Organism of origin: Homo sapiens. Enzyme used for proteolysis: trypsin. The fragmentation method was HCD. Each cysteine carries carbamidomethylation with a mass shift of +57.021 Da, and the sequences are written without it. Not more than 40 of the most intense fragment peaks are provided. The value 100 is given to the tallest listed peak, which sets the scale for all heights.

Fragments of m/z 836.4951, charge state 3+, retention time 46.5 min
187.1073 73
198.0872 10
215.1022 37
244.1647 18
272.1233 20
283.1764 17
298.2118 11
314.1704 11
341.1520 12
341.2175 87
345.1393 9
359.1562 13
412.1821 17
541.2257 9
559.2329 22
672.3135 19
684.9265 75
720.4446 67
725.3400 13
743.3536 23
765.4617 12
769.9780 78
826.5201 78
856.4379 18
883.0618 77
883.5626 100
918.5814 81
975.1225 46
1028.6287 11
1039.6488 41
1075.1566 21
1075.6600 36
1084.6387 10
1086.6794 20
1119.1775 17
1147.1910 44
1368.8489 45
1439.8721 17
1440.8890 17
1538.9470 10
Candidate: DVGSAELALLVAPGKPRPGKPLPPK (99%)
Modifications: none; Mass error: -0.0 ppm; Backbone bonds with an ion: 14 of 24; Source protein: Zinc finger protein 488 (ZNF488, Q96MN9); Location: 68-92; Precursor neutral mass: 2506.463 Da
Peak assignments: 883.56 is y17^2 13C, 341.22 is y3, 918.58 is y18^2, 769.98 is y15^2, 826.52 is y16^2, 883.06 is y17^2, 684.93 is y13^2, 187.11 is a2, 720.44 is y14^2, 975.12 is y19^2, 1368.85 is y13, 1147.19 is y23^2, 1039.65 is y20^2, 215.10 is b2, 1075.66 is y21^2 13C, 743.35 is b8, 559.23 is b6, 1075.16 is y21^2, 1086.68 is y10, 272.12 is b3, 672.31 is b7, 244.16 is y2, 856.44 is b9, 283.18 is internal PGK, 1439.87 is y14, 412.18 is b5-H2O, 725.34 is b8-H2O, 359.16 is b4, 314.17 is internal AEL, 298.21 is internal LAL, 1538.95 is y15, 541.23 is b6-H2O, 345.14 is internal GSAE